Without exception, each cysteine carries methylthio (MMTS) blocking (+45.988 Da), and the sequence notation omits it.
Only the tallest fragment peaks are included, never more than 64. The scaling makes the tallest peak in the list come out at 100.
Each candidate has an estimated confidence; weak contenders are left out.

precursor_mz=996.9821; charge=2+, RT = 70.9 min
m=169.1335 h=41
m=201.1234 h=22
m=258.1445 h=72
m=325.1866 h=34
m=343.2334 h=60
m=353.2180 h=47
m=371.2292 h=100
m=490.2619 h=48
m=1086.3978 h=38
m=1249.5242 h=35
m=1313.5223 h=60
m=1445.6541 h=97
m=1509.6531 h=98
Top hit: ISLGLPVGAVM(ox)NCADNTGAK
Certainty: 0.90
Modified residues: oxidation on M11
Elemental formula: C82H141N23O28S3
Monoisotopic mass: 1991.9479 Da
Error: +0.9 ppm
Cleavages seen: 6 of 19
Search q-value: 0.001
Protein's organism: Caenorhabditis elegans
Neutral mass: 1991.950 Da
Marked peaks:
m=169.1335 h=41 "unassigned"
m=201.1234 h=22 "b2"
m=258.1445 h=72 "y3-NH3"
m=325.1866 h=34 "internal-PVGA"
m=343.2334 h=60 "a4"
m=353.2180 h=47 "b4-H2O"
m=371.2292 h=100 "b4"
m=490.2619 h=48 "y5"
m=1086.3978 h=38 "y10"
m=1249.5242 h=35 "y13-CH4SO"
m=1313.5223 h=60 "y13"
m=1445.6541 h=97 "y15-CH4SO"
m=1509.6531 h=98 "y15"

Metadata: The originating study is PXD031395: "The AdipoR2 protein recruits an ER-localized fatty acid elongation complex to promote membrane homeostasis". The study's record names Caenorhabditis elegans and Homo sapiens. Experimental condition: material: whole worms; genotype: HA::PAQR-2 (endogenous tag); extract: anti-HA immunoprecipitate; method: Q Exactive HF, HCD. Digest: trypsin. Fragmentation was done with HCD.